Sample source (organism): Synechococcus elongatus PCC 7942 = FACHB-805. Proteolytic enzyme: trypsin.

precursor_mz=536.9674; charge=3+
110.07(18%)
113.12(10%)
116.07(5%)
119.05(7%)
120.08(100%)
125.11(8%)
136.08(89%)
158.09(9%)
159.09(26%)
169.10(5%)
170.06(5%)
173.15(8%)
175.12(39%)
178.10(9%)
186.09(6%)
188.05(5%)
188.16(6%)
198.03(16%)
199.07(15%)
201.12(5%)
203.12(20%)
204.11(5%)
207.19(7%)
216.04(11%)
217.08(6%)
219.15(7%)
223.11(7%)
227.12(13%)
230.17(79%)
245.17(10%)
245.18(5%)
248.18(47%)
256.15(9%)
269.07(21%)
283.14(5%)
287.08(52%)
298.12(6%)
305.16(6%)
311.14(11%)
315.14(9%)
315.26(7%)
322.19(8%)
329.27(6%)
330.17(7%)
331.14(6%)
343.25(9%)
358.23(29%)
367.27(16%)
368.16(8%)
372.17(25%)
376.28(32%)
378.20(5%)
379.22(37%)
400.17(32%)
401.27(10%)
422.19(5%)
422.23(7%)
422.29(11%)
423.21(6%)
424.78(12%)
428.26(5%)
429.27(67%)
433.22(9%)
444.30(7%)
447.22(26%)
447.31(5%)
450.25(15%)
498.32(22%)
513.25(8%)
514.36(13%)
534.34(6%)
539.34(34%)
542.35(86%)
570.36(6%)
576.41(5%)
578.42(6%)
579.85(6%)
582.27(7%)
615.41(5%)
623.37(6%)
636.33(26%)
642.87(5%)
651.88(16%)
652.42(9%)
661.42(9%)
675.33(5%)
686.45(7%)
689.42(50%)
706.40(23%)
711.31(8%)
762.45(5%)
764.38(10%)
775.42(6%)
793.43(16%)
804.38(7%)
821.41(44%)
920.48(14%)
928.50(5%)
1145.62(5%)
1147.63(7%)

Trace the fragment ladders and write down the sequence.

The precursor's neutral mass is 1607.880 Da, given m/z 536.9674 and charge 3+.

y ions in order from the C-terminus, measured from water plus a proton (19.018):
y1 175.12: +156.10 = R
y2 322.19: +147.07 = F
y3 450.25: +128.06 = Q
y4 636.33: +186.08 = W
y5 764.38: +128.05 = Q
y6 821.41: +57.03 = G
y7 920.48: +99.07 = V
The last y ion falls 688.41 short of MH+, which corresponds to a gap of unknown composition

From the N-terminus, the b series, with one proton (1.007) as its origin:
b1 358.23: +357.22 = Q with the terminal +229.16
b2 429.27: +71.04 = A
b3 542.35: +113.08 = L/I
b4 689.42: +147.07 = F

So the match is [TMT6plex]-QALFVGQWQFR, and its mass works out to 1607.878 Da. The masses do not tell L from I, so that choice is not read from the ladders.

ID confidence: 0.99
Annotated peaks: 175.12 -> y1, 322.19 -> y2, 450.25 -> y3, 636.33 -> y4, 764.38 -> y5, 821.41 -> y6, 920.48 -> y7, 358.23 -> b1, 429.27 -> b2, 542.35 -> b3, 689.42 -> b4, 158.09 -> y1-NH3, 305.16 -> y2-NH3, 433.22 -> y3-NH3, 804.38 -> y6-NH3, 401.27 -> a2, 514.36 -> a3, 661.42 -> a4, 372.17 -> internal GQW, 120.08 -> immonium F, 159.09 -> immonium W, 230.17 -> tag ion